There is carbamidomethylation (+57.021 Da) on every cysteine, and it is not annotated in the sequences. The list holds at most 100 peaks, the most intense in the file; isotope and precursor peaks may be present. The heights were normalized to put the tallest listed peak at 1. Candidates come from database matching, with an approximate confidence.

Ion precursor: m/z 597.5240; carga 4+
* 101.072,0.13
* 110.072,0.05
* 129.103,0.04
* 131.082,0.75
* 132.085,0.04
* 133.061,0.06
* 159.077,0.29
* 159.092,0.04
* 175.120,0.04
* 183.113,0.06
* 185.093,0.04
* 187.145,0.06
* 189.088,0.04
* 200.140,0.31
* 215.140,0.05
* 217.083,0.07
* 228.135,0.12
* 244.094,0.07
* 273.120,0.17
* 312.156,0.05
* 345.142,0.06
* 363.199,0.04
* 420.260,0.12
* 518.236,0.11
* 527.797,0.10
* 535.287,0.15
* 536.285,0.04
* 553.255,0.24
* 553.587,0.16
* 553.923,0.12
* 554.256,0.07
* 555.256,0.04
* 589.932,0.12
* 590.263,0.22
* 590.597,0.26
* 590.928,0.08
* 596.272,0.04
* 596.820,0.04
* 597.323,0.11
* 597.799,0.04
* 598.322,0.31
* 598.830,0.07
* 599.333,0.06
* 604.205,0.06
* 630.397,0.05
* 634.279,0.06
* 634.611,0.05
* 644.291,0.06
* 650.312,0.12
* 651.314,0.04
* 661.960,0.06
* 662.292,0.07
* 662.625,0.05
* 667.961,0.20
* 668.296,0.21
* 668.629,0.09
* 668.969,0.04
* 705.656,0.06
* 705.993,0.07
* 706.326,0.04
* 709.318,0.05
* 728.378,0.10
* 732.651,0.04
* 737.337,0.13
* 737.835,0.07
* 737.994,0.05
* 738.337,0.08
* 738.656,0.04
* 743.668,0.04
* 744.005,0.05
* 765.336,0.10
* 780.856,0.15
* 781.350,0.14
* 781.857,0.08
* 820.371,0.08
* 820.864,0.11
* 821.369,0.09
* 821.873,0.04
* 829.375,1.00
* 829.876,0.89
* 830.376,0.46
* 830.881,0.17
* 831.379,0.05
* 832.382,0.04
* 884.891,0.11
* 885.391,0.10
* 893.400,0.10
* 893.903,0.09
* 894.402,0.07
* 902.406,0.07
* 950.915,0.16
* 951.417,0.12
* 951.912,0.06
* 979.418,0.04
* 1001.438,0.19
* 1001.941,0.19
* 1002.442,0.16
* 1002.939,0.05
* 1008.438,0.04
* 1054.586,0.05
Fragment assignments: 175.12 = y1 +R; 363.20 = y3 +ST; 535.29 = y5 +TA; 650.31 = y6 +D; 765.34 = y7 +D; 902.41 = y8 +H; 644.29 = y11++ +NRD; 737.34 = y12++ +W; 780.86 = y13++ +S; 829.38 = y14++ +P; 553.26 = y14+++; 893.40 = y15++ +Q; 950.92 = y16++ +D; 634.28 = y16+++; 1001.44 = y17++ +T; 667.96 = y17+++; 705.66 = y18+++ +L; 743.67 = y19+++ +N; 159.08 = b2 +SA; 273.12 = b3 +N; 820.37 = y14-H2O++; 820.86 = y14-NH3++; 884.89 = y15-NH3++; 131.08 = a2; 185.09 = PS internal; 187.15 = LT-CO internal; 189.09 = ST internal; 200.14 = NL-CO internal; 215.14 = LT internal; 217.08 = TD internal; 228.14 = NL internal; 244.09 = DQ internal; 345.14 = TDQ internal; 101.07 = imm Q; 110.07 = imm H; 159.09 = imm W; 132.09 = a2 13C; 536.29 = y5 13C; 553.59 = y14+++ 13C; 553.92 = y14+++ 13C2; 554.26 = y14+++ 13C3; 634.61 = y16+++ 13C; 651.31 = y6 13C; 668.30 = y17+++ 13C; 668.63 = y17+++ 13C2; 668.97 = y17+++ 13C3; 705.99 = y18+++ 13C; 706.33 = y18+++ 13C2; 737.84 = y12++ 13C; 738.34 = y12++ 13C2; 744.01 = y19+++ 13C; 821.37 = y14-NH3++ 13C; 821.87 = y14-NH3++ 13C2; 829.88 = y14++ 13C; 830.38 = y14++ 13C2; 830.88 = y14++ 13C3; 885.39 = y15-NH3++ 13C; 893.90 = y15++ 13C; 894.40 = y15++ 13C2; 951.42 = y16++ 13C; 951.91 = y16++ 13C2; 1001.94 = y17++ 13C; 1002.44 = y17++ 13C2; 1002.94 = y17++ 13C3
Rank 1: SANLTDQPSWNRDHDDTASTR, probability 99%
Formula: C96H147N33O39 | Bond coverage: 15 of 20 | Protein match: Homeobox protein Meis1 (MEIS1, O00470) | Organism: Homo sapiens | Order taken from the database: S1-A2, N11-D13, T17-A18, S19-T20

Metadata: The sample analysed here came from Homo sapiens. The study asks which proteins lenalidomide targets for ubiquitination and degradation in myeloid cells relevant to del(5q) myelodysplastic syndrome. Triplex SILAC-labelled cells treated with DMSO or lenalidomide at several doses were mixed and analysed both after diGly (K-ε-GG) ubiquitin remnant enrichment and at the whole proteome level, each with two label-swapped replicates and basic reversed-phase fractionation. Experimental condition: extract: whole proteome; method: triplex SILAC (light/medium/heavy), basic reversed-phase fractionation, Q Exactive; silac mix: light DMSO, medium lenalidomide 1 uM, heavy lenalidomide 10 uM; fraction: 14. The digesting enzyme was trypsin. For these spectra the fragmentation method was HCD.